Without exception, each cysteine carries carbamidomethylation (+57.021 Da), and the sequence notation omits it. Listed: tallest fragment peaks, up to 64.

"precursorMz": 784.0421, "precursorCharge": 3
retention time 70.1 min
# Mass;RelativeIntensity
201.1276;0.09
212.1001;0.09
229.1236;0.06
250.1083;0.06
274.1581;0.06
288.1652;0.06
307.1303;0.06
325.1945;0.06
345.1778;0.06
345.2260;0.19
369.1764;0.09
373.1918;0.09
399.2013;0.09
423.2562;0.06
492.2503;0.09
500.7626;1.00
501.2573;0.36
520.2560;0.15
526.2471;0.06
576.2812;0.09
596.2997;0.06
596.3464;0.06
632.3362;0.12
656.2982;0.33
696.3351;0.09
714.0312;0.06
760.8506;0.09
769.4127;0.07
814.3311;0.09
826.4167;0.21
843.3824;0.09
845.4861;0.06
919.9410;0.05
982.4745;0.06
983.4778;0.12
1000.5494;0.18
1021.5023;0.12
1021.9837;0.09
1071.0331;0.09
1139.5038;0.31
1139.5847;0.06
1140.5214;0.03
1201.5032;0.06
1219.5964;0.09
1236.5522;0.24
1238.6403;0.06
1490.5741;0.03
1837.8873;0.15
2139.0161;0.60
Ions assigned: 212.10 [b2], 345.23 [y3], 399.20 [PPGF internal], 492.25 [y9-NH3 2+], 500.76 [y9 2+], 520.26 [PGFAF internal], 632.34 [y6], 656.30 [PRDATD internal], 696.34 [y12 2+], 760.85 [y13 2+], 983.48 [y9-NH3], 1021.50 [y18 2+], 1837.89 [y16], 2139.02 [y19]
Best match: NPPGFAFVEFEDPRDATDAVR [highly likely]
PTMs: none
Chemical formula: C105H152N28O34
Theoretical neutral mass: 2349.1026 Da
Explained intensity: 49%
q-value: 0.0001

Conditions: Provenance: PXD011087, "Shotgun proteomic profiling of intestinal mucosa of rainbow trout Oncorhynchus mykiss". Sample from Oncorhynchus mykiss. Experimental condition: material: posterior intestinal mucosa; treatment: Yersinia ruckeri biotype 1 (CSF007-82) bath exposure; time: 3 days post exposure; extract: FASP tryptic digest. Digestion enzyme: trypsin. Mass spectrometer: TripleTOF 5600.